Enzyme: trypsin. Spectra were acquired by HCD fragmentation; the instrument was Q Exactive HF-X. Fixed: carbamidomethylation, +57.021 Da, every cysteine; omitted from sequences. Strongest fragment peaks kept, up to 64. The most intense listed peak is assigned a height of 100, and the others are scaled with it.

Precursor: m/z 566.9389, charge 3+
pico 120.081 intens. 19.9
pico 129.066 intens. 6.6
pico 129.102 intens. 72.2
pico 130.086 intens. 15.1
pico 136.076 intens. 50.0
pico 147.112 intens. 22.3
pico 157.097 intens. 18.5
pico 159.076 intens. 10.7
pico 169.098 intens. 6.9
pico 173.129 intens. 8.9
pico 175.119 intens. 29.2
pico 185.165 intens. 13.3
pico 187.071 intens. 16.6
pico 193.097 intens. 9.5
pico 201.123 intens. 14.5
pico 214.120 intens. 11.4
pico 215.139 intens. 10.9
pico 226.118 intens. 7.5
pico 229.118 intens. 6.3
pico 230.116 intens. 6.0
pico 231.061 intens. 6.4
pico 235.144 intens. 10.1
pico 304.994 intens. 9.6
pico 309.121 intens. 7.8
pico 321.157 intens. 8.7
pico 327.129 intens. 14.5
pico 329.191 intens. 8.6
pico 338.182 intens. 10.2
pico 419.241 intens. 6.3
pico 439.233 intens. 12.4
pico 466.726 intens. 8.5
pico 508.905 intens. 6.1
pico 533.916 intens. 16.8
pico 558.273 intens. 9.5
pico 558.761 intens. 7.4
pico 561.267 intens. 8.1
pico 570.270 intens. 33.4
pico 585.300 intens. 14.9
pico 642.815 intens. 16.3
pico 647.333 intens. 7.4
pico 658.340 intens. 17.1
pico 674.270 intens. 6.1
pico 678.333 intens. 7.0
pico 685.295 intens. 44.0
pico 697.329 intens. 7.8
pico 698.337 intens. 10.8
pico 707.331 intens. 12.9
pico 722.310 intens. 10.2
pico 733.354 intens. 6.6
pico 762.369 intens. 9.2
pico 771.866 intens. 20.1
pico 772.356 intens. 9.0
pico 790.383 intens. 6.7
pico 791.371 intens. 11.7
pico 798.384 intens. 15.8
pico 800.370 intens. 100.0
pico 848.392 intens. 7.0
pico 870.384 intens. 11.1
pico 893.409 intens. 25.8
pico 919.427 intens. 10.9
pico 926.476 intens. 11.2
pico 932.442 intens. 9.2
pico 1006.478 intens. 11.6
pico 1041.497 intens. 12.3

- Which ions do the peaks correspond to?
  129.10 → a2
136.08 → immonium Y
157.10 → b2
159.08 → GE-CO internal
175.12 → y1
187.07 → GE internal
201.12 → ID-CO internal
229.12 → ID internal
321.16 → y2-NH3
338.18 → y2
439.23 → y3
533.92 → y13+++
561.27 → p-NH3+++
570.27 → y4
585.30 → y9++
642.82 → y10++
685.30 → y5
698.34 → y11-H2O++
707.33 → y11++
771.87 → y12++
791.37 → y13-H2O++
798.38 → y6
800.37 → y13++
926.48 → y7
1041.50 → y8

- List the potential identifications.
  VGEEDKDKIDMTYR - 99%